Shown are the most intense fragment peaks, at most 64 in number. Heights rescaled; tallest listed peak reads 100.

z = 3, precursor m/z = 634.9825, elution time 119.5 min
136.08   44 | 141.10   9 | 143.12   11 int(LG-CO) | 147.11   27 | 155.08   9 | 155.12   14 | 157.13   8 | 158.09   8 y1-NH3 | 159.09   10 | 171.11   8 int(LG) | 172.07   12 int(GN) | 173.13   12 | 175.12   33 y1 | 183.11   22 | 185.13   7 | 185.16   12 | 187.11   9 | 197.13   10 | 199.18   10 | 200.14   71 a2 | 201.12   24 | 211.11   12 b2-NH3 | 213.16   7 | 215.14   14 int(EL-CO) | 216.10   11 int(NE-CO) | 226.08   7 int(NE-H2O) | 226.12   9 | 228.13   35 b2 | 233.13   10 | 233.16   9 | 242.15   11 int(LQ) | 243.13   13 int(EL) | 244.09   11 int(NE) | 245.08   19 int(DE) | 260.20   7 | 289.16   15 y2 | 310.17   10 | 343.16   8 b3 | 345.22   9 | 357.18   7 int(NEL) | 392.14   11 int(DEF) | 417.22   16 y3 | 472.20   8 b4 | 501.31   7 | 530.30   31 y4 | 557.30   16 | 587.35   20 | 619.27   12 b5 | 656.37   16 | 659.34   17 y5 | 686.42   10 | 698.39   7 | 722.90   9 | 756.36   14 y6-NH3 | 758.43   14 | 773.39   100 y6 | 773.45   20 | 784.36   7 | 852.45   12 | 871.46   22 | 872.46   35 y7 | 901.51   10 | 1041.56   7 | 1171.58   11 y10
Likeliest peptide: NLDEFLGNQVNELQNR
Conf.: 99%
Runners-up: none close
Modified residues: none
Formula: C80H127N25O29
Monoisotopic mass: 1901.9232 Da
Bond coverage: 12 of 15
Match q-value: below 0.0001
Organism: Sparus aurata
Precursor neutral mass: 1901.926 Da
Order not fixed by the main ion series: N1-L2, G7-Q9

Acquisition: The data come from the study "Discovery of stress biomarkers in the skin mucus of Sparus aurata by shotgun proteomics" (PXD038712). Sample source (organism): Sparus aurata. Conditions of this sample: material: skin mucus; treatment: hypoxia. The peptides come from proteins digested with trypsin. MS/MS acquired on Q Exactive.